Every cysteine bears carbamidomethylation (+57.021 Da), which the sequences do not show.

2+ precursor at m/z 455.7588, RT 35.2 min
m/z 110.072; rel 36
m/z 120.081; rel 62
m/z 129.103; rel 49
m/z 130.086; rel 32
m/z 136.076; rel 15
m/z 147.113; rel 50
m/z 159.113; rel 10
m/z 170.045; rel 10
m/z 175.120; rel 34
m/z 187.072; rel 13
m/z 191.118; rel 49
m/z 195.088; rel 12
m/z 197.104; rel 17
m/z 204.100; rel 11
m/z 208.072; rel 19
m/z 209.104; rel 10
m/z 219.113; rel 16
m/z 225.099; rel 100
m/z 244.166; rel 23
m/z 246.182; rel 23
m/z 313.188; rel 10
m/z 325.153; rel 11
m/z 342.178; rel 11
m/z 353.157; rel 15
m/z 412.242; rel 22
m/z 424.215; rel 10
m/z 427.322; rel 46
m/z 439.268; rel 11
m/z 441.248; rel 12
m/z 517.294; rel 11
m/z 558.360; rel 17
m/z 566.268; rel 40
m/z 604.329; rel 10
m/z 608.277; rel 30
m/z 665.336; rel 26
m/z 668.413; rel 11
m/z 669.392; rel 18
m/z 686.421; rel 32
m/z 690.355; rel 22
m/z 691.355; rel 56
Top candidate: SHQAAAVVK
Reliability: 99%
Formula: C39H67N13O12 | Calculated monoisotopic mass: 909.5032 Da | Error: -0.2 ppm | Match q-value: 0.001 | Residues whose order the peaks leave open: none
What each peak is: 147.11 -> y1 +K | 246.18 -> y2 +V | 244.17 -> y5++ +AAV | 558.36 -> y6 +A | 686.42 -> y7 +Q | 412.24 -> y8++ +H | 225.10 -> b2 +SH | 353.16 -> b3 +Q | 566.27 -> b6 +AAA | 665.34 -> b7 +V | 129.10 -> y1-H2O | 130.09 -> y1-NH3 | 669.39 -> y7-NH3 | 197.10 -> a2 | 313.19 -> AAAV internal | 342.18 -> QAAA internal | 110.07 -> imm(H)

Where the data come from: Digestion of the proteins employed trypsin. The peptide ions were fragmented by HCD.